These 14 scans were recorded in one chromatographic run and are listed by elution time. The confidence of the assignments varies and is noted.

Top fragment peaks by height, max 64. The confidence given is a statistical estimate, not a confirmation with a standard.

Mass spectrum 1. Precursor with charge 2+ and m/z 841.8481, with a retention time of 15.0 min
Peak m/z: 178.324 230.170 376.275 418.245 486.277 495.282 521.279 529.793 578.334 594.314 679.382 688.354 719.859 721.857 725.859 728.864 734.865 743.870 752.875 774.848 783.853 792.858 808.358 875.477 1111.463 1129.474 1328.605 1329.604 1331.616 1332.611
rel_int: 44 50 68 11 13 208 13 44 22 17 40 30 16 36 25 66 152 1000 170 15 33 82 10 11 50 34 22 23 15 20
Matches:
1. [+42.0106]-S[+79.9663]STES[+79.9663]PGRTSDK[+229.1629] (probable, 90%)
2. [+42.0106]-SS[+79.9663]TES[+79.9663]PGRTSDK[+229.1629] (unlikely, 5%)
Localization is not certain.
Interpreted peaks for the first candidate:
230.170  tag ion
376.275  y1
486.277  y7-H2O++
495.282  y7++
529.793  y8-H3PO4++
578.334  y3
594.314  y9-H3PO4++
679.382  y4
688.354  y11-H3PO4++
792.858  precursor-H3PO4++
875.477  y6-NH3

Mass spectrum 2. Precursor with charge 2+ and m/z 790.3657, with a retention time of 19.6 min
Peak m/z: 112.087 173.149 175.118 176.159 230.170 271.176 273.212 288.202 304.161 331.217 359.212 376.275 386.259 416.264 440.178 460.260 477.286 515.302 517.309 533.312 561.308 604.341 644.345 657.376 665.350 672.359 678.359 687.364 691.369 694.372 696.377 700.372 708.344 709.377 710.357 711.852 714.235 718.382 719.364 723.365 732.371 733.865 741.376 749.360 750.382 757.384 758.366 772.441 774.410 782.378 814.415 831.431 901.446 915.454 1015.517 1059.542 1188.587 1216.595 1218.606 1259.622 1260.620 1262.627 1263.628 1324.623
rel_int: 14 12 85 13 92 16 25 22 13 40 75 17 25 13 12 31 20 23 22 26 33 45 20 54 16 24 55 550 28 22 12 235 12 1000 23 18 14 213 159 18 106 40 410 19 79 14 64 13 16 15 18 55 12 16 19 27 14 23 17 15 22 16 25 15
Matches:
1. [+229.1629]-ETTM[+15.9949]T[+79.9663]SSTQIR (probable, 85%)
2. [+229.1629]-ETTM[+15.9949]TS[+79.9663]STQIR (unlikely, 10%)
Localization is not certain.
Interpreted peaks for the first candidate:
112.087  immonium R-NH3
175.118  y1
230.170  tag ion
271.176  y2-NH3
288.202  y2
331.217  a1
359.212  b1
416.264  y3
460.260  b2
517.309  y4
533.312  a3
561.308  b3
604.341  y5
644.345  b4-CH4SO
691.369  y6
708.344  b4
741.376  precursor-H3PO4++
758.366  precursor-CH4SO++
774.410  y7-H3PO4

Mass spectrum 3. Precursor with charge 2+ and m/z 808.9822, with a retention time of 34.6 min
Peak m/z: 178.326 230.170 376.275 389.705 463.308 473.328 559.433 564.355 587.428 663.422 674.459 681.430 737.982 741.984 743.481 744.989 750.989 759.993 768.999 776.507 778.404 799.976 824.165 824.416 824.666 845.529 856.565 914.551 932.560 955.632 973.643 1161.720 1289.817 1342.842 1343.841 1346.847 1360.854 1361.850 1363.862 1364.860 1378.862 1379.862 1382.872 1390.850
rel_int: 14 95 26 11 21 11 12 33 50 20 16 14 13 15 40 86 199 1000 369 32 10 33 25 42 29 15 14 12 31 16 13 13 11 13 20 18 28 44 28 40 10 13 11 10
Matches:
1. [+229.1629]-K[+229.1629]SS[+79.9663]LVTSK[+229.1629] (confident, 99%)
Interpreted peaks:
230.170  tag ion
376.275  y1
463.308  y2
559.433  a1
564.355  y3
587.428  b1
663.422  y4
674.459  b2
743.481  b3-H3PO4
759.993  precursor-H3PO4++
776.507  y5
799.976  precursor-H2O++
845.529  y6-H3PO4
856.565  b4-H3PO4
932.560  y7-H3PO4
955.632  b5-H3PO4

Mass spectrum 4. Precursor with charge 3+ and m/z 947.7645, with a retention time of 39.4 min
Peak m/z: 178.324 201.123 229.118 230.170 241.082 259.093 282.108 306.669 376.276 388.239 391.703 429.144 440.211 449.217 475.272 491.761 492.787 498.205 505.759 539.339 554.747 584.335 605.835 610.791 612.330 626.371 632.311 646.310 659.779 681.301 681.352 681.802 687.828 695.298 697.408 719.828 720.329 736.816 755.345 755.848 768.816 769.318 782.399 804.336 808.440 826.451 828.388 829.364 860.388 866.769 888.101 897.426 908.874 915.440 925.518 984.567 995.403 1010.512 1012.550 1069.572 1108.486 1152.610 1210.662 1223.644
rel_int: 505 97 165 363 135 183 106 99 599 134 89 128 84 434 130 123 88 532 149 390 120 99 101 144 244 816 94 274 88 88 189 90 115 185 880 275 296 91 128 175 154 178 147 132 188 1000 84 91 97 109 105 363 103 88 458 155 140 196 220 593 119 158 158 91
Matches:
1. [+229.1629]-ASSHS[+79.9663]TDLMEAMAMGSVEASYK[+229.1629] (likely, 80%)
2. [+229.1629]-ASSHST[+79.9663]DLMEAMAMGSVEASYK[+229.1629] (unlikely, 10%)
Localization is not certain.
Interpreted peaks for the first candidate:
201.123  DL-CO internal
229.118  DL internal
230.170  tag ion
306.669  b4++
376.276  y1
388.239  b2
391.703  b6-H3PO4++
449.217  b7-H3PO4++
475.272  b3
498.205  b7++
505.759  b8-H3PO4++
539.339  y2
554.747  b8++
584.335  a4
612.330  b4
626.371  y3
681.352  b5-H3PO4
697.408  y4
782.399  b6-H3PO4
808.440  y5-H2O
826.451  y5
897.426  b7-H3PO4
915.440  y15-NH3++
925.518  y6
995.403  b7
1010.512  b8-H3PO4
1012.550  y7
1069.572  y8
1108.486  b8

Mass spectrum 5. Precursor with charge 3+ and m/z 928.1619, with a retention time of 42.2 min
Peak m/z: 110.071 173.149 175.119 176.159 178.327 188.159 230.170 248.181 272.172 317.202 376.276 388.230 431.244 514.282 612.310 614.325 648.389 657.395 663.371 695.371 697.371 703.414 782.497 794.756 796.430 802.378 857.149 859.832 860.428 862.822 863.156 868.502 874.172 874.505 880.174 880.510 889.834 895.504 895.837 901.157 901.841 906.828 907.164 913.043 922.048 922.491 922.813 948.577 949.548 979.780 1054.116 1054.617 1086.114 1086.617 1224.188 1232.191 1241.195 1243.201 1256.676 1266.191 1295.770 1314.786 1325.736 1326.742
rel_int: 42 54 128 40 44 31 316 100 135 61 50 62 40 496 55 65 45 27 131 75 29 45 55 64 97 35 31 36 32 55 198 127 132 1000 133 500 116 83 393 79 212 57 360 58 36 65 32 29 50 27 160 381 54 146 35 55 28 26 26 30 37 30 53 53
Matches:
1. [+229.1629]-SNT[+79.9663]PIK[+229.1629]VDGK[+229.1629]DVM[+15.9949]PEVNR (probable, 90%)
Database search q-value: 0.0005
Interpreted peaks:
175.119  y1
230.170  tag ion
317.202  b1
388.230  y3
431.244  b2
514.282  b3-H3PO4
614.325  y5
648.389  b8-H3PO4++
663.371  y10-CH4SO++
695.371  y10++
697.371  b8++
796.430  y7-CH4SO
860.428  y7
895.504  precursor-H3PO4+++
906.828  precursor-CH4SO+++
913.043  b11-H3PO4++
922.491  precursor-NH3+++
1054.116  y15-CH4SO++
1054.617  y15-CH4SO++ iso1
1086.114  y15++
1295.770  b8-H3PO4
1325.736  y10-CH4SO
1326.742  y10-CH4SO iso1

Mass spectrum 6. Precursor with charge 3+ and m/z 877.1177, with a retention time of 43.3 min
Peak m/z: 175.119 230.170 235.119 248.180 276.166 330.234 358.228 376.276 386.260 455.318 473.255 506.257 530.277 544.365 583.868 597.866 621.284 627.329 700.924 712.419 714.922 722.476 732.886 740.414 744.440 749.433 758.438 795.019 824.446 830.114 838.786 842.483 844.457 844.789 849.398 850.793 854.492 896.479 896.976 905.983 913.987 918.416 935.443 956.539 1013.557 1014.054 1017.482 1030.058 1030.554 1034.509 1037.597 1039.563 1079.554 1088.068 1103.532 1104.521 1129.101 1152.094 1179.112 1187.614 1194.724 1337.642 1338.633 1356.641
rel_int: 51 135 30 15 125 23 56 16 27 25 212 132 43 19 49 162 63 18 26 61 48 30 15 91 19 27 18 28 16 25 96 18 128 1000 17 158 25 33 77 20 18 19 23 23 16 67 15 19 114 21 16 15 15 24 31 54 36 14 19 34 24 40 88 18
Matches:
1. [+229.1629]-QDGPLPK[+229.1629]PHS[+79.9663]VSLNDTETR (confident, 99%)
Interpreted peaks:
175.119  y1
230.170  tag ion
276.166  y2
330.234  a1
358.228  b1
473.255  b2
506.257  y4
530.277  b3
597.866  b7++
621.284  y5
627.329  b4
712.419  a5
714.922  b9++
740.414  b5
749.433  b10-H3PO4++
842.483  b12-H3PO4++
844.457  precursor-H3PO4+++
896.479  y14-H3PO4++
918.416  y8-NH3
935.443  y8
1013.557  b15-H3PO4++
1017.482  y9-NH3
1030.058  y17-H3PO4++
1034.509  y9
1103.532  y10-H3PO4
1194.724  b7
1337.642  y12-H3PO4

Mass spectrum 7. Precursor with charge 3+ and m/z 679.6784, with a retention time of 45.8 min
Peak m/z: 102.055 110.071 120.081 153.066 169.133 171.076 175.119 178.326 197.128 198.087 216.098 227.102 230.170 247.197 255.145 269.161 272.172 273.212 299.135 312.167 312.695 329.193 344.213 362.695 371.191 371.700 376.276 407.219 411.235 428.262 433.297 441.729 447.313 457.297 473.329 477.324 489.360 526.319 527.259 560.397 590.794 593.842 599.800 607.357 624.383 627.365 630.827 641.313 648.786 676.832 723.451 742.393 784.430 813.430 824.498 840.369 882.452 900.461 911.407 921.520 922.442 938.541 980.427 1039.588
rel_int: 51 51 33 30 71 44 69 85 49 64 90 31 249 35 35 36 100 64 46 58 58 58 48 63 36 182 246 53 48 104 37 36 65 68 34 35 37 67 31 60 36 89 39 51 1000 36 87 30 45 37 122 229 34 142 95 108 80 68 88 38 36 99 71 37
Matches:
1. [+229.1629]-NLS[+79.9663]TDASTNTVPVVGPR (probable, 85%)
2. [+229.1629]-NLST[+79.9663]DASTNTVPVVGPR (unlikely, 10%)
Localization is not certain.
Interpreted peaks for the first candidate:
169.133  VP-CO internal
175.119  y1
197.128  VP internal
198.087  TN-H2O internal
216.098  TN internal
230.170  tag ion
255.145  y2-NH3
272.172  y2
312.167  y3-NH3
312.695  y6++
329.193  y3
344.213  b1
411.235  y4-NH3
428.262  y4
457.297  b2
526.319  b3-H3PO4
607.357  y6-NH3
624.383  y6
627.365  b4-H3PO4
723.451  y7
742.393  b5-H3PO4
813.430  b6-H3PO4
824.498  y8
840.369  b5
900.461  b7-H3PO4
911.407  b6
921.520  y9-NH3
938.541  y9
980.427  b7-H2O
1039.588  y10

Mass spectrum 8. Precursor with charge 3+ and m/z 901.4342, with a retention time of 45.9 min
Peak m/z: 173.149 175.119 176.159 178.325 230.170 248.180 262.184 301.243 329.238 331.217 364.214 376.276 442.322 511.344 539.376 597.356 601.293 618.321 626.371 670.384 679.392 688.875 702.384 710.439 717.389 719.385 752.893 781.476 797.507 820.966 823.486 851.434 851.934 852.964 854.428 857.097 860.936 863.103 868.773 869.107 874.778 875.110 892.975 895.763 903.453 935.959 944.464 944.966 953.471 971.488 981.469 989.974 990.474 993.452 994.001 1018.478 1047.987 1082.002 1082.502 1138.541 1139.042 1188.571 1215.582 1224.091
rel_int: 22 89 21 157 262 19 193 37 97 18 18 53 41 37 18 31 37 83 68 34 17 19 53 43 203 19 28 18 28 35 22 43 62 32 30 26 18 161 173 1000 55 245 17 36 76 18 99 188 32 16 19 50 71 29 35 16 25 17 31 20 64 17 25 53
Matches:
1. [+229.1629]-VLS[+79.9663]DSEEEEK[+229.1629]DADVPGTSTR (probable, 95%)
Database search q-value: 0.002
Interpreted peaks:
175.119  y1
230.170  tag ion
301.243  a1
329.238  b1
442.322  b2
511.344  b3-H3PO4
601.293  y6-NH3
618.321  y6
626.371  b4-H3PO4
717.389  y7
752.893  y12++
851.434  b11-H3PO4++
851.934  b11-H3PO4++ iso1
868.773  precursor-H3PO4+++
895.763  precursor-NH3+++
903.453  y9
944.464  b13-H3PO4++
944.966  b13-H3PO4++ iso1
971.488  b7-H3PO4
989.974  y16++
990.474  y16++ iso1
993.452  b13++
994.001  b14-H3PO4++
1018.478  y10
1082.002  y18-H3PO4++
1082.502  b15-H2O++
1138.541  y19-H3PO4++

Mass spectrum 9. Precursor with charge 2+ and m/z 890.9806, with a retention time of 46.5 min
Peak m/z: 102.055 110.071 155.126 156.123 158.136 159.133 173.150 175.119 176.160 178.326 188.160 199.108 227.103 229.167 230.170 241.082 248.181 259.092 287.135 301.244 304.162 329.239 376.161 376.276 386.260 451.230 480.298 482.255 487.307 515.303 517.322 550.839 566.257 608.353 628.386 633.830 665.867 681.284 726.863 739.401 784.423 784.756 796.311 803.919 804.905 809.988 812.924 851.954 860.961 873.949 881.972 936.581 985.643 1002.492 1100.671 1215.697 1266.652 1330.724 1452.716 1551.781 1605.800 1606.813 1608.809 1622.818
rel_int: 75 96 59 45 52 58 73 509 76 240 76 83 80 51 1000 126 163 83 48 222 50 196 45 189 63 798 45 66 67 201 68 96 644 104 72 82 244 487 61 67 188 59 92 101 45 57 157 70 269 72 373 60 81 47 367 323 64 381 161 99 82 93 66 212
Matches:
1. [+229.1629]-VGELK[+229.1629]DDDFER (confident, 99%)
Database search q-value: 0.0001
Interpreted peaks:
102.055  immonium E
175.119  y1
230.170  tag ion
287.135  y2-NH3
301.244  a1
304.162  y2
329.239  b1
386.260  b2
451.230  y3
487.307  a3
515.303  b3
550.839  b6++
566.257  y4
608.353  b7++
628.386  b4
633.830  y8++
665.867  b8++
681.284  y5
726.863  y10++
739.401  b9++
796.311  y6
803.919  b10++
881.972  precursor-H2O++
985.643  b5
1100.671  b6
1215.697  b7
1266.652  y8
1330.724  b8
1452.716  y10

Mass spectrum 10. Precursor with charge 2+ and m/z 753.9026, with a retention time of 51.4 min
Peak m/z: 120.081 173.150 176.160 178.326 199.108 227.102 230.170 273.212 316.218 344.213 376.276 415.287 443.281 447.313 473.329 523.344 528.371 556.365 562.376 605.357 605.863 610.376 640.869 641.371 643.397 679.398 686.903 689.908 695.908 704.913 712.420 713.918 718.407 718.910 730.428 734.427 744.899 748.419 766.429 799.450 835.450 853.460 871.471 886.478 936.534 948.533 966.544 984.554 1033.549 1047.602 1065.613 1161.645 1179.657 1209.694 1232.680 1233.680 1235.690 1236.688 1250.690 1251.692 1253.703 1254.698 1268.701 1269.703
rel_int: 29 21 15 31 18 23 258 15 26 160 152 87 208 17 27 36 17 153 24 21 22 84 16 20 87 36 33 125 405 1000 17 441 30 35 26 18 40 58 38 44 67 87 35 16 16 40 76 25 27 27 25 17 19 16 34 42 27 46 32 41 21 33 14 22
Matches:
1. [+229.1629]-NVISSS[+79.9663]SFK[+229.1629] (probable, 95%)
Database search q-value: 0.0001
Interpreted peaks:
120.081  immonium F
230.170  tag ion
316.218  a1
344.213  b1
376.276  y1
415.287  a2
443.281  b2
523.344  y2
528.371  a3
556.365  b3
610.376  y3
643.397  b4
679.398  y4-H3PO4
704.913  precursor-H3PO4++
712.420  b5-H2O
730.428  b5
744.899  precursor-H2O++
766.429  y5-H3PO4
799.450  b6-H3PO4
853.460  y6-H3PO4
886.478  b7-H3PO4
966.544  y7-H3PO4
1033.549  b8-H3PO4
1065.613  y8-H3PO4

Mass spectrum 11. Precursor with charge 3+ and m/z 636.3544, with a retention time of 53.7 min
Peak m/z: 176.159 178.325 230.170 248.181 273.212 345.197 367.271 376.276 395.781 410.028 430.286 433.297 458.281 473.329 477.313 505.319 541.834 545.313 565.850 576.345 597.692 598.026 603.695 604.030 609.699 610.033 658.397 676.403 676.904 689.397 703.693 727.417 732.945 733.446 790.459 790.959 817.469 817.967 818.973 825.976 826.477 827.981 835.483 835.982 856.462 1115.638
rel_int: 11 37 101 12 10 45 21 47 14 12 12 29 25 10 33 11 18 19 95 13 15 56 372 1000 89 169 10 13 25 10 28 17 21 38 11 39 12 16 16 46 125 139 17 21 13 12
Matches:
1. [+229.1629]-DISLS[+79.9663]EYK[+229.1629]GK[+229.1629] (confident, 99%)
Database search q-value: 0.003
Interpreted peaks:
230.170  tag ion
345.197  b1
376.276  y1
395.781  y3++
430.286  a2
433.297  y2
458.281  b2
477.313  y4++
541.834  y5++
545.313  b3
576.345  y6-H3PO4++
603.695  precursor-H3PO4+++
658.397  b4
676.403  y8-H3PO4++
727.417  b5-H3PO4
732.945  y9-H3PO4++
733.446  y9-H3PO4++ iso1
856.462  b6-H3PO4

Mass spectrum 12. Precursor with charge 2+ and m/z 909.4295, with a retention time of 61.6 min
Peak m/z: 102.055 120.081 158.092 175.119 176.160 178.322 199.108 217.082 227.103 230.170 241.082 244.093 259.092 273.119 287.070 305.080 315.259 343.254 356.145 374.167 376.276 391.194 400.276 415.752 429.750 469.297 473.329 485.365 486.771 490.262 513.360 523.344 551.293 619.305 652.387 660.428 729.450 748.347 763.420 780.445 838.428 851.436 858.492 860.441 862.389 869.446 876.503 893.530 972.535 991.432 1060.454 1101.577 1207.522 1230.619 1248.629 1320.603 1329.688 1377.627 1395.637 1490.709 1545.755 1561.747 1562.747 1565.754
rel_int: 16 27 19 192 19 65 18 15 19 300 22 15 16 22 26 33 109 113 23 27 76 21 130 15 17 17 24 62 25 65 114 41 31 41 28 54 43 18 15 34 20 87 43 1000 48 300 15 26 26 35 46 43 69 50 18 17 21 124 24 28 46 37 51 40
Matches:
1. [+229.1629]-IGIFS[+79.9663]ENEEVTDR (confident, 99%)
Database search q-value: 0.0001
Interpreted peaks:
102.055  immonium E
120.081  immonium F
158.092  y1-NH3
175.119  y1
217.082  TD internal
230.170  tag ion
241.082  EE-H2O internal
244.093  EN internal
259.092  EE internal
273.119  y2-NH3
315.259  a1
343.254  b1
374.167  y3-NH3
391.194  y3
400.276  b2
485.365  a3
490.262  y4
513.360  b3
619.305  y5
660.428  b4
729.450  b5-H3PO4
748.347  y6
858.492  b6-H3PO4
860.441  precursor-H3PO4++
862.389  y7
972.535  b7-H3PO4
991.432  y8
1060.454  y9-H3PO4
1101.577  b8-H3PO4
1207.522  y10-H3PO4
1230.619  b9-H3PO4
1320.603  y11-H3PO4
1329.688  b10-H3PO4
1377.627  y12-H3PO4
1545.755  b12-H3PO4

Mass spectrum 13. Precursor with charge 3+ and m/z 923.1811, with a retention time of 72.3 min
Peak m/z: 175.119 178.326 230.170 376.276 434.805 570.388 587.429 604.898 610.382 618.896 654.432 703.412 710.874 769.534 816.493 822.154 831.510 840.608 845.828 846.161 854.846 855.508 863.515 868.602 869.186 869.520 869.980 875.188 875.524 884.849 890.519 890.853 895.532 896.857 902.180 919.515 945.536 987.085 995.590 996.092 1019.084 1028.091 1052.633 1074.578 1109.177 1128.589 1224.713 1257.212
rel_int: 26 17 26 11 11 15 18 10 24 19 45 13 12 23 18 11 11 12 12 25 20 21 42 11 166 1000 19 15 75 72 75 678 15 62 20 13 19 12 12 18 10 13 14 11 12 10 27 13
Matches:
1. [+229.1629]-K[+229.1629]IS[+79.9663]VPRDVM[+15.9949]LEELSLLTNR (probable, 90%)
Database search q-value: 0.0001
Interpreted peaks:
175.119  y1
230.170  tag ion
434.805  b4-H3PO4++
587.429  b1
618.896  b7-H3PO4++
703.412  y6
769.534  b3-H3PO4
816.493  y7
868.602  b4-H3PO4
890.519  precursor-H3PO4+++
945.536  y8
1074.578  y9

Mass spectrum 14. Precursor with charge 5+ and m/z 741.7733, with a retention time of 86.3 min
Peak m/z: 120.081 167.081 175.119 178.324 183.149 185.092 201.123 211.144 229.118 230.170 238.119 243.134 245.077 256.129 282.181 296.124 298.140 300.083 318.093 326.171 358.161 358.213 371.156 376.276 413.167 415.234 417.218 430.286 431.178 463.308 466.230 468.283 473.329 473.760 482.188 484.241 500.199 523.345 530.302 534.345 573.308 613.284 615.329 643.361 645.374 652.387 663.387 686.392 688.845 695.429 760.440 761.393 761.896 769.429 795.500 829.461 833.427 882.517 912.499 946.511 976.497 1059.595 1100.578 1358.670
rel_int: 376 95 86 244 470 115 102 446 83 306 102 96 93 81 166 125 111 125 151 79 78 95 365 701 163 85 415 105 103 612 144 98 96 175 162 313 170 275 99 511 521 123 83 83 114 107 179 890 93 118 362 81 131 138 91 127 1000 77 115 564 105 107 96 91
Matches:
1. [+229.1629]-DLDLM[+15.9949]LLDDSLLPLASDPLFSTM[+15.9949]S[+79.9663]PEASK[+229.1629] (probable, 90%)
Interpreted peaks:
120.081  immonium F
183.149  LP-CO internal
201.123  SL internal
211.144  LP internal
229.118  LD internal
230.170  tag ion
282.181  PLA internal
298.140  PEA internal
300.083  DDS-H2O internal
318.093  DDS internal
326.171  DPL internal
358.213  PLF internal
371.156  ASDP internal
376.276  y1
415.234  y6-H3PO4++
430.286  a2
431.178  LDDS internal
463.308  y2
484.241  PLASD internal
534.345  y3
573.308  b3
645.374  y4-H2O
663.387  y4
686.392  b4
760.440  y5
761.393  y12-H3PO4++
761.896  y12-H3PO4++ iso1
769.429  b5-CH4SO
829.461  y6-H3PO4
833.427  b5
882.517  b6-CH4SO
946.511  b6
976.497  y7-H3PO4
1059.595  b7
1358.670  b10-H2O

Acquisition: The sample derives from Mus musculus. Experimental condition: strain: C57BL/6J; material: quadriceps muscle; extract: TiO2 phosphopeptide enrichment (acetyl-lysine flow-through); sex: male; mixed groups: young, aged, aged + Corylin, pooled reference. Protein cleavage by trypsin. Spectra were acquired on Orbitrap Fusion Lumos.